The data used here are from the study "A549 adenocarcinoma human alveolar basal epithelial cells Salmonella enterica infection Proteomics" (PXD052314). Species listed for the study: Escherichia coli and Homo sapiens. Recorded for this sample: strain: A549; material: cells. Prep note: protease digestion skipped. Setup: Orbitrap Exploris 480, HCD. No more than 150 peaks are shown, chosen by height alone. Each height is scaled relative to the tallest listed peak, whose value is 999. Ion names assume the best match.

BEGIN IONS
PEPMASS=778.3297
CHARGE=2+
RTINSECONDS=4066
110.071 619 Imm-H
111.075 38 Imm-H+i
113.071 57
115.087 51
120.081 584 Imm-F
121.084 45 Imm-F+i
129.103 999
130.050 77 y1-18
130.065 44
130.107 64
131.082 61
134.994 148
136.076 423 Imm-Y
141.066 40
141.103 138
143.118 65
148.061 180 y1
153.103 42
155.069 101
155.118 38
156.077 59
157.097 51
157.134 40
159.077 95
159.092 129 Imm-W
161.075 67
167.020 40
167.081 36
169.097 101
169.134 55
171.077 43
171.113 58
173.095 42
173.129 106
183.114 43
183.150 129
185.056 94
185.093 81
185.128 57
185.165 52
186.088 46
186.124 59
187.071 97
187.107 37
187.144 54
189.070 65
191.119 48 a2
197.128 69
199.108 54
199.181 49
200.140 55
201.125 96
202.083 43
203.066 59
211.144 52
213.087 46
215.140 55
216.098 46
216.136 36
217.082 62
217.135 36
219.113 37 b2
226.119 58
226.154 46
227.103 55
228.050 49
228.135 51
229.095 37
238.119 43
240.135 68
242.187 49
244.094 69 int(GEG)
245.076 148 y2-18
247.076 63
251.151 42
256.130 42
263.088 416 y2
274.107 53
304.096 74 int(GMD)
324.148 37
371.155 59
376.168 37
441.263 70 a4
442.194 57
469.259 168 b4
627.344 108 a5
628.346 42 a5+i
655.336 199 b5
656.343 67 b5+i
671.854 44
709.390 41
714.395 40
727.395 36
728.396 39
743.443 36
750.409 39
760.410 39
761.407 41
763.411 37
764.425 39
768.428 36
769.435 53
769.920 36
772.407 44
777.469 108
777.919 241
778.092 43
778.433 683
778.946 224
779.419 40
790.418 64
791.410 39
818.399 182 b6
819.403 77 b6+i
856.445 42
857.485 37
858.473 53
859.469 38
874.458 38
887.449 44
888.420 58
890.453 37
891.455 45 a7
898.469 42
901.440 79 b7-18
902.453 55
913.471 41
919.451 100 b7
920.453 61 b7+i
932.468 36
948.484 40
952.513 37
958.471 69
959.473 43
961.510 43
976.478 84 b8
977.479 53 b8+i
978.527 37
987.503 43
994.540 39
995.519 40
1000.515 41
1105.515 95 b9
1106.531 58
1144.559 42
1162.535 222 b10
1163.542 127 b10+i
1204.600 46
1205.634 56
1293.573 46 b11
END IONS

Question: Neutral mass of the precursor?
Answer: 1554.645 Da = 2 × (m/z − 1.00728).

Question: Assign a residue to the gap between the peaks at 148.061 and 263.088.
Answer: The distance between the peaks is 115.027, which fits the residue mass of aspartate (D), 115.027.

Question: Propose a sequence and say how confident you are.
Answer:
1. AFLHWYTGEGMDE - very strong